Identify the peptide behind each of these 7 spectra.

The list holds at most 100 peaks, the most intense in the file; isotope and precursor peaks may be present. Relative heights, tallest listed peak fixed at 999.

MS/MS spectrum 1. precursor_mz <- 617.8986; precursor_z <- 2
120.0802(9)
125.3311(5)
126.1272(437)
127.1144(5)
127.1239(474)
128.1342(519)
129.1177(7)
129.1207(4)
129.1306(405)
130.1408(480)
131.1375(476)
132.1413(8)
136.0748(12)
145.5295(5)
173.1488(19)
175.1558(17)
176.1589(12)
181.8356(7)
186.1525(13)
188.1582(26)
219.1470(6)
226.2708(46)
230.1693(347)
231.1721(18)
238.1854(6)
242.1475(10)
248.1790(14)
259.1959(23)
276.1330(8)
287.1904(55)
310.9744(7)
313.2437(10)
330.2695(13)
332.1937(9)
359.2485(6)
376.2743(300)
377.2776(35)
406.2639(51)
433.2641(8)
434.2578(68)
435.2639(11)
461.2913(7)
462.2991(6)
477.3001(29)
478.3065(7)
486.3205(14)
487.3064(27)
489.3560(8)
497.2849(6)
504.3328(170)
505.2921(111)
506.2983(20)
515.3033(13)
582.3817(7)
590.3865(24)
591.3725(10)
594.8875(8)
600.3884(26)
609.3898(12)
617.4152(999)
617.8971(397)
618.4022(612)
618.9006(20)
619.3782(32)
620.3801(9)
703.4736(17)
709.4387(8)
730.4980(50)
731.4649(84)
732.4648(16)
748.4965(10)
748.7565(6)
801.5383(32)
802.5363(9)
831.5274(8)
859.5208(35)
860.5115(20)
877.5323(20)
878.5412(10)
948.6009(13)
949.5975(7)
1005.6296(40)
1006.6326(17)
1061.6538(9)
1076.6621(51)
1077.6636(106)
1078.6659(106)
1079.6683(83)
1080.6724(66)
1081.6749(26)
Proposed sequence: (tmt)-GFALLQK(tmt)
P(correct): 0.95
Error: -2.0 ppm
Share of listed intensity explained: 65%
Backbone bonds with an ion: 5 of 6
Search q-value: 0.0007
Neutral mass: 1233.783 Da
Interpreted peaks:
  376.2743 y1
  504.3328 y2
  730.4980 y4
  801.5383 y5
  948.6009 y6
  287.1904 b1
  434.2578 b2
  505.2921 b3
  731.4649 b5
  859.5208 b6
  359.2485 y1-NH3
  486.3205 y2-H2O
  487.3064 y2-NH3
  600.3884 y3-NH3
  259.1959 a1
  406.2639 a2
  477.3001 a3
  831.5274 a6
  609.3898 parent-NH3^2
  617.8971 parent^2
  242.1475 LQ internal
  332.1937 FAL internal
  120.0802 immonium F
  230.1693 intact tag
  126.1272 reporter ion
  127.1239 reporter ion
  128.1342 reporter ion
  129.1306 reporter ion
  130.1408 reporter ion
  131.1375 reporter ion
  132.1413 reporter ion+i
  231.1721 intact tag+i
  377.2776 y1+i
  435.2639 b2+i
  478.3065 a3+i
  506.2983 b3+i
  732.4648 b5+i
  802.5363 y5+i
  949.5975 y6+i

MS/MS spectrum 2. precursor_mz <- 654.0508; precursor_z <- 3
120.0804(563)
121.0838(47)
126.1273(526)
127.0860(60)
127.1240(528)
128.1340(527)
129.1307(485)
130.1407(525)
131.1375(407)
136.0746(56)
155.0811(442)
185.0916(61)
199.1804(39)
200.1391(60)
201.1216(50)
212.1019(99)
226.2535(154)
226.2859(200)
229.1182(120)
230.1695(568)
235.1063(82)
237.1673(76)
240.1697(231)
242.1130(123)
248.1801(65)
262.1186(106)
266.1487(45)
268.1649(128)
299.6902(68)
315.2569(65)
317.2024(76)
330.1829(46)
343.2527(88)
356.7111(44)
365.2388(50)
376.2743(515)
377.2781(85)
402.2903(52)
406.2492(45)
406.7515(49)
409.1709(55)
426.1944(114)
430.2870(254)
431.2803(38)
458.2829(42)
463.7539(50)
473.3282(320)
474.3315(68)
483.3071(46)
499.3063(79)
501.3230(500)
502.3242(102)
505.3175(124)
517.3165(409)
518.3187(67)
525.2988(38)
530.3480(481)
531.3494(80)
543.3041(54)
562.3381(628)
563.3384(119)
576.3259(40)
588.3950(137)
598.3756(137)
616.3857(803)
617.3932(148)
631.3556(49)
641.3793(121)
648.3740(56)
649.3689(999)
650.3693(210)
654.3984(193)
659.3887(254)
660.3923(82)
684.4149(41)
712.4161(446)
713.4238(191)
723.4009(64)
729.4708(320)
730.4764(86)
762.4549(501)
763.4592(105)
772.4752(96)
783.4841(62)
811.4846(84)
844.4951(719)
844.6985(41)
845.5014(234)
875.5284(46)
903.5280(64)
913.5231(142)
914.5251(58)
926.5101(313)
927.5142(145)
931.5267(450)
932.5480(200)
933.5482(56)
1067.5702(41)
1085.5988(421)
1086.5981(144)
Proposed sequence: (tmt)-SISVIDSPGILSGEK(tmt)
P(correct): 0.99
Error: +0.6 ppm
Share of listed intensity explained: 65%
Backbone bonds with an ion: 13 of 14
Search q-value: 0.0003
Neutral mass: 1959.131 Da
Interpreted peaks:
  376.2743 y1
  505.3175 y2
  562.3381 y3
  649.3689 y4
  762.4549 y5
  875.5284 y6
  317.2024 b1
  430.2870 b2
  517.3165 b3
  616.3857 b4
  729.4708 b5
  844.4951 b6
  931.5267 b7
  1085.5988 b9
  631.3556 y4-H2O
  499.3063 b3-H2O
  598.3756 b4-H2O
  913.5231 b7-H2O
  402.2903 a2
  903.5280 a7
  648.3740 parent-NH3^3
  127.0860 PG-CO internal
  155.0811 PG internal
  185.0916 SP internal
  201.1216 IS internal
  229.1182 ID internal
  242.1130 SPG internal
  268.1649 PGI internal
  525.2988 PGILSG internal
  230.1695 intact tag
  126.1273 reporter ion
  127.1240 reporter ion
  128.1340 reporter ion
  129.1307 reporter ion
  130.1407 reporter ion
  131.1375 reporter ion
  377.2781 y1+i
  518.3187 b3+i
  563.3384 y3+i
  617.3932 b4+i
  650.3693 y4+i
  730.4764 b5+i
  763.4592 y5+i
  845.5014 b6+i
  914.5251 b7-H2O+i
  1086.5981 b9+i

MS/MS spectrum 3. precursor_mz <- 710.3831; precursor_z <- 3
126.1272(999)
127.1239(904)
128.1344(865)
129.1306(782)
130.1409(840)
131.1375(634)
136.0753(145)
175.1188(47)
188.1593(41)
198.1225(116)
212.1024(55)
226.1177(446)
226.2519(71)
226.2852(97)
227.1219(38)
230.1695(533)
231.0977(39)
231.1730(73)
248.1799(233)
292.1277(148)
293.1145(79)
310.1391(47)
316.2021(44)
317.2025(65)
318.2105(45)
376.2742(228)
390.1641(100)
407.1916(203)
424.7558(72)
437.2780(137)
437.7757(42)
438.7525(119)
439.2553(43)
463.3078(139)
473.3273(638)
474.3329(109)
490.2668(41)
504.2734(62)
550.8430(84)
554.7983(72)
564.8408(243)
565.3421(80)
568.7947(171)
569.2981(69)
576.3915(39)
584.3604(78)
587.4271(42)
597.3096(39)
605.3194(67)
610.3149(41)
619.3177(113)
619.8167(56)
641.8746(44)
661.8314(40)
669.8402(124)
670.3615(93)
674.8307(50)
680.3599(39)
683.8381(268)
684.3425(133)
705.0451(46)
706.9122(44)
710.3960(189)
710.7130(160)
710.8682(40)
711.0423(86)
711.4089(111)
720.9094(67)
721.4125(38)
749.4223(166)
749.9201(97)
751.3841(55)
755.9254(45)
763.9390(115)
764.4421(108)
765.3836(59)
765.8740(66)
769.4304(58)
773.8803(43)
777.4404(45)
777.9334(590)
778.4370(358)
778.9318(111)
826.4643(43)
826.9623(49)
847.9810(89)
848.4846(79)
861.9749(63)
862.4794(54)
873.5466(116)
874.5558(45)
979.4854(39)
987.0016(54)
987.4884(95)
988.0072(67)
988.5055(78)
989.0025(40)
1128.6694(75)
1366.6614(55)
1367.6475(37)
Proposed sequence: (tmt)-SQAK(tmt)PGTPGGTGGPAPQY
P(correct): 0.99
Error: -2.1 ppm
Share of listed intensity explained: 63%
Backbone bonds with an ion: 10 of 17
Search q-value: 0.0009
Neutral mass: 2128.127 Da
Interpreted peaks:
  310.1391 y2
  407.1916 y3
  317.2025 b1
  873.5466 b4
  437.2780 b4^2
  1128.6694 b7
  564.8408 b7^2
  641.8746 b9^2
  720.9094 b11^2
  749.4223 b12^2
  777.9334 b13^2
  826.4643 b14^2
  861.9749 b15^2
  292.1277 y2-H2O
  293.1145 y2-NH3
  390.1641 y3-NH3
  769.4304 b13-NH3^2
  212.1024 PGG internal
  226.1177 GPA internal
  136.0753 immonium Y
  230.1695 intact tag
  126.1272 reporter ion
  127.1239 reporter ion
  128.1344 reporter ion
  129.1306 reporter ion
  130.1409 reporter ion
  131.1375 reporter ion
  227.1219 GPA internal+i
  231.1730 intact tag+i
  437.7757 b4^2+i
  565.3421 b7^2+i
  721.4125 b11^2+i
  749.9201 b12^2+i
  778.4370 b13^2+i
  778.9318 b13^2+2i
  826.9623 b14^2+i
  862.4794 b15^2+i
  874.5558 b4+i

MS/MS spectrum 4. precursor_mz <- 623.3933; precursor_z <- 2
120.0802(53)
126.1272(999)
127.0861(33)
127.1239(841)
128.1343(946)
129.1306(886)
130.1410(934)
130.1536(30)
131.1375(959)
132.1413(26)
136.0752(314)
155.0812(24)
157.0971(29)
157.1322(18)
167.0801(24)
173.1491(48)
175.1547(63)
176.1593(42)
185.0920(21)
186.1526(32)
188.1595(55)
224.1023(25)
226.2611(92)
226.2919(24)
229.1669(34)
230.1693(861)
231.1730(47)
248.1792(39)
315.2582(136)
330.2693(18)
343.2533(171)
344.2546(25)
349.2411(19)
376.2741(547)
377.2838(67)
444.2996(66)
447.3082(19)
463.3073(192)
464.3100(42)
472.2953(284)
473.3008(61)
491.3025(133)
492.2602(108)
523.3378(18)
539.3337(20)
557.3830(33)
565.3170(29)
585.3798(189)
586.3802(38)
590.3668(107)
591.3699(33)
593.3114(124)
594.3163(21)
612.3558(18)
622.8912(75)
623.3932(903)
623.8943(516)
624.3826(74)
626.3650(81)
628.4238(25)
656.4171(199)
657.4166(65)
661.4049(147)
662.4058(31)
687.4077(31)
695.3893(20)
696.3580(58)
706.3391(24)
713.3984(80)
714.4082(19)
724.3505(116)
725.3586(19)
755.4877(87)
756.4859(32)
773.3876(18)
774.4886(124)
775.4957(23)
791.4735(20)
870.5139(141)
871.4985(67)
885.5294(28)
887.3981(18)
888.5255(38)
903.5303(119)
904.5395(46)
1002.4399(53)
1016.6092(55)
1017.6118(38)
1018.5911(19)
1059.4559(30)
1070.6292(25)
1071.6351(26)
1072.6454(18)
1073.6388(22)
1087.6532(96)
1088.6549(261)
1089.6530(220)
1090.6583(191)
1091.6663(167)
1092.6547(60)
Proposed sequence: (tmt)-LELAVDK(tmt)
P(correct): 0.99
Error: -2.0 ppm
Share of listed intensity explained: 74%
Backbone bonds with an ion: 6 of 6
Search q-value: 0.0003
Neutral mass: 1244.772 Da
Interpreted peaks:
  376.2741 y1
  491.3025 y2
  590.3668 y3
  661.4049 y4
  774.4886 y5
  903.5303 y6
  343.2533 b1
  472.2953 b2
  585.3798 b3
  656.4171 b4
  755.4877 b5
  870.5139 b6
  885.5294 y6-H2O
  315.2582 a1
  444.2996 a2
  557.3830 a3
  628.4238 a4
  623.3932 parent^2
  230.1693 intact tag
  126.1272 reporter ion
  127.1239 reporter ion
  128.1343 reporter ion
  129.1306 reporter ion
  130.1410 reporter ion
  131.1375 reporter ion
  132.1413 reporter ion+i
  231.1730 intact tag+i
  344.2546 b1+i
  473.3008 b2+i
  586.3802 b3+i
  591.3699 y3+i
  623.8943 parent^2+i
  657.4166 b4+i
  662.4058 y4+i
  756.4859 b5+i
  775.4957 y5+i
  904.5395 y6+i

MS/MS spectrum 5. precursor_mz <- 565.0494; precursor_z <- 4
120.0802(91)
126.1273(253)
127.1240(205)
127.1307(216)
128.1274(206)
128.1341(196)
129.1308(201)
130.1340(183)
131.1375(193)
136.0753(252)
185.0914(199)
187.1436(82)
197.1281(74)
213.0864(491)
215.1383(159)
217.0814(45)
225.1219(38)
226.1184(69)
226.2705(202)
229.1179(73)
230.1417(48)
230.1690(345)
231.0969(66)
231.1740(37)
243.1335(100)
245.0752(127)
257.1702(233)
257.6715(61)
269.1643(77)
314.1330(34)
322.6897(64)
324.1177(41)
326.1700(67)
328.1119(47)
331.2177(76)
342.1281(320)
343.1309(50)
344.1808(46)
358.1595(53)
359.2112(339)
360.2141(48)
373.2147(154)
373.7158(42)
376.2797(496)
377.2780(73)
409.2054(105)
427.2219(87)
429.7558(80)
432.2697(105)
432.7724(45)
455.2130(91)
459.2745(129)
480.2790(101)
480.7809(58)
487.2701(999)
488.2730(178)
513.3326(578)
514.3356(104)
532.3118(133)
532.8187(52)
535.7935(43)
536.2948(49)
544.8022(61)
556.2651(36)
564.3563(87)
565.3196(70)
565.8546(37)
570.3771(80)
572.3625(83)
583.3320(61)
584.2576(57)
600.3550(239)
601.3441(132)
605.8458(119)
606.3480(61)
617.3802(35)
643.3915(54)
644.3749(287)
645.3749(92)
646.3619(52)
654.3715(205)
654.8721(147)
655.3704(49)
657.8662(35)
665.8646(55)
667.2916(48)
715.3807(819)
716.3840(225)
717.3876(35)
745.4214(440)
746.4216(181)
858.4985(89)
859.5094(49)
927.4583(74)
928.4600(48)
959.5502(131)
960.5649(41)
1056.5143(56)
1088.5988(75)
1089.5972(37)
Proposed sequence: (tmt)-EQLDPDELETITMHK(tmt)
P(correct): 0.99
Error: -1.3 ppm
Share of listed intensity explained: 82%
Backbone bonds with an ion: 13 of 14
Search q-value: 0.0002
Neutral mass: 2256.168 Da
Interpreted peaks:
  376.2797 y1
  513.3326 y2
  257.1702 y2^2
  644.3749 y3
  322.6897 y3^2
  745.4214 y4
  373.2147 y4^2
  858.4985 y5
  429.7558 y5^2
  959.5502 y6
  480.2790 y6^2
  1088.5988 y7
  544.8022 y7^2
  601.3441 y8^2
  665.8646 y9^2
  359.2112 b1
  487.2701 b2
  600.3550 b3
  715.3807 b4
  927.4583 b6
  1056.5143 b7
  535.7935 y7-H2O^2
  536.2948 y7-NH3^2
  583.3320 b3-NH3
  331.2177 a1
  459.2745 a2
  572.3625 a3
  185.0914 DP-CO internal
  187.1436 TI-CO internal
  197.1281 TI-H2O internal
  213.0864 DP internal
  215.1383 TI internal
  217.0814 DE-CO internal
  225.1219 EL-H2O internal
  229.1179 LD internal
  231.0969 ET internal
  243.1335 EL internal
  245.0752 DE internal
  324.1177 PDE-H2O internal
  326.1700 LDP internal
  328.1119 DPD internal
  342.1281 PDE internal
  344.1808 LET internal
  358.1595 DEL internal
  455.2130 PDEL internal
  584.2576 PDELE internal
  230.1690 intact tag
  126.1273 reporter ion
  127.1240 reporter ion
  127.1307 reporter ion
  128.1274 reporter ion
  128.1341 reporter ion
  129.1308 reporter ion
  130.1340 reporter ion
  131.1375 reporter ion
  231.1740 intact tag+i
  257.6715 y2^2+i
  343.1309 PDE internal+i
  360.2141 b1+i
  373.7158 y4^2+i
  480.7809 y6^2+i
  488.2730 b2+i
  514.3356 y2+i
  645.3749 y3+i
  716.3840 b4+i
  717.3876 b4+2i
  746.4216 y4+i
  859.5094 y5+i
  928.4600 b6+i
  1089.5972 y7+i

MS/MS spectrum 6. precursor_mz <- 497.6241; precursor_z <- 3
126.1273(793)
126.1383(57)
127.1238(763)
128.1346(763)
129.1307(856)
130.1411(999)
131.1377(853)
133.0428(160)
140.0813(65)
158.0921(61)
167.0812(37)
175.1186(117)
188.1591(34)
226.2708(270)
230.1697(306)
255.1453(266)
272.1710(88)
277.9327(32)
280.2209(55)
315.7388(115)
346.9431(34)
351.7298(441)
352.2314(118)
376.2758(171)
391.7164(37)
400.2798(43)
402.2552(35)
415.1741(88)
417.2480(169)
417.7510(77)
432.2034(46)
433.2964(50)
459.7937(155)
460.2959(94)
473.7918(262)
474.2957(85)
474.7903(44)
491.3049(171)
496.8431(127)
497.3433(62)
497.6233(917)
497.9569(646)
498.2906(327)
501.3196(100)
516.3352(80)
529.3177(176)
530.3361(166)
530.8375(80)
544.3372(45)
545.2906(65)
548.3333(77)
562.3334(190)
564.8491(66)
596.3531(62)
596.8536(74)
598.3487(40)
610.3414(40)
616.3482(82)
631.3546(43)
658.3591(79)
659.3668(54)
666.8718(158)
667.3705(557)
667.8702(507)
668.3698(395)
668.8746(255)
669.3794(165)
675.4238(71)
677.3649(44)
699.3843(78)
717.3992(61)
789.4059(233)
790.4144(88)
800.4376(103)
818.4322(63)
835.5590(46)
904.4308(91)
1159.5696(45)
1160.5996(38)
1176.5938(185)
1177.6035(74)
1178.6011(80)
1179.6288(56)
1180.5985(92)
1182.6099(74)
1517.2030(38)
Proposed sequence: (tmt)-K(tmt)DMLLC(cam)PR
P(correct): 0.99
Error: -0.7 ppm
Share of listed intensity explained: 63%
Backbone bonds with an ion: 7 of 7
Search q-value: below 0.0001
Neutral mass: 1489.850 Da
Interpreted peaks:
  175.1186 y1
  272.1710 y2
  432.2034 y3
  545.2906 y4
  658.3591 y5
  789.4059 y6
  904.4308 y7
  351.7298 b2^2
  417.2480 b3^2
  473.7918 b4^2
  530.3361 b5^2
  610.3414 b6^2
  158.0921 y1-NH3
  255.1453 y2-NH3
  415.1741 y3-NH3
  497.6233 parent^3
  133.0428 immonium C(cam)
  230.1697 intact tag
  126.1273 reporter ion
  127.1238 reporter ion
  128.1346 reporter ion
  129.1307 reporter ion
  130.1411 reporter ion
  131.1377 reporter ion
  352.2314 b2^2+i
  417.7510 b3^2+i
  474.2957 b4^2+i
  497.9569 parent^3+i
  498.2906 parent^3+2i
  530.8375 b5^2+i
  659.3668 y5+i
  790.4144 y6+i

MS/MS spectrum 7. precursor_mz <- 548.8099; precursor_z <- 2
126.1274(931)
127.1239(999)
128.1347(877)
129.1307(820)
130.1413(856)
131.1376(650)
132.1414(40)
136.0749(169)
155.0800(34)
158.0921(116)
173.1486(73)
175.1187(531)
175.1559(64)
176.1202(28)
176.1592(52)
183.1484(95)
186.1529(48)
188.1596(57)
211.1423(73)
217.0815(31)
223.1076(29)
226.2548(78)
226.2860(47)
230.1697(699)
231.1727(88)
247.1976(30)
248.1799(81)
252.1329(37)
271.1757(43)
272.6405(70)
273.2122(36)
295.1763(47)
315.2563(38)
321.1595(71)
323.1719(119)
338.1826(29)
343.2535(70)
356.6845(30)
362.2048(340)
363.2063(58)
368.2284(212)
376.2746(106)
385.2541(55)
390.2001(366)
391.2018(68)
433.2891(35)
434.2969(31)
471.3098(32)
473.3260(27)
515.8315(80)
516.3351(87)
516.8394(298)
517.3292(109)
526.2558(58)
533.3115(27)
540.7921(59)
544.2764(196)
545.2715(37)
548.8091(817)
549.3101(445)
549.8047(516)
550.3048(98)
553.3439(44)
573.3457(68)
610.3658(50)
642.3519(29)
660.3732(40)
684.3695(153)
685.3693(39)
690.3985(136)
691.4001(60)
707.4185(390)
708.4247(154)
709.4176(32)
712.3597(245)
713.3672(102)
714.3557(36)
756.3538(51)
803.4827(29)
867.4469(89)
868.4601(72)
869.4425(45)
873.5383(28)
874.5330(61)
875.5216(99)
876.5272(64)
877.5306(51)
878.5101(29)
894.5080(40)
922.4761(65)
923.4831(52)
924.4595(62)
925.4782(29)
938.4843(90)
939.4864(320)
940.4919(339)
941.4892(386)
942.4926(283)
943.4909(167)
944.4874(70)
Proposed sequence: (tmt)-C(cam)PGPAPLR
P(correct): 0.99
Error: -0.9 ppm
Share of listed intensity explained: 65%
Backbone bonds with an ion: 5 of 7
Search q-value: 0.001
Neutral mass: 1095.605 Da
Interpreted peaks:
  175.1187 y1
  385.2541 y3
  553.3439 y5
  610.3658 y6
  707.4185 y7
  390.2001 b1
  544.2764 b3
  712.3597 b5
  158.0921 y1-NH3
  271.1757 y2-NH3
  368.2284 y3-NH3
  690.3985 y7-NH3
  362.2048 a1
  684.3695 a5
  548.8091 parent^2
  252.1329 PGP internal
  323.1719 PGPA internal
  230.1697 intact tag
  126.1274 reporter ion
  127.1239 reporter ion
  128.1347 reporter ion
  129.1307 reporter ion
  130.1413 reporter ion
  131.1376 reporter ion
  132.1414 reporter ion+i
  176.1202 y1+i
  231.1727 intact tag+i
  363.2063 a1+i
  391.2018 b1+i
  549.3101 parent^2+i
  685.3693 a5+i
  691.4001 y7-NH3+i
  708.4247 y7+i
  713.3672 b5+i

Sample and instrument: The sample was taken from Homo sapiens. Enzyme: trypsin. Recorded with HCD fragmentation (instrument: Orbitrap Fusion).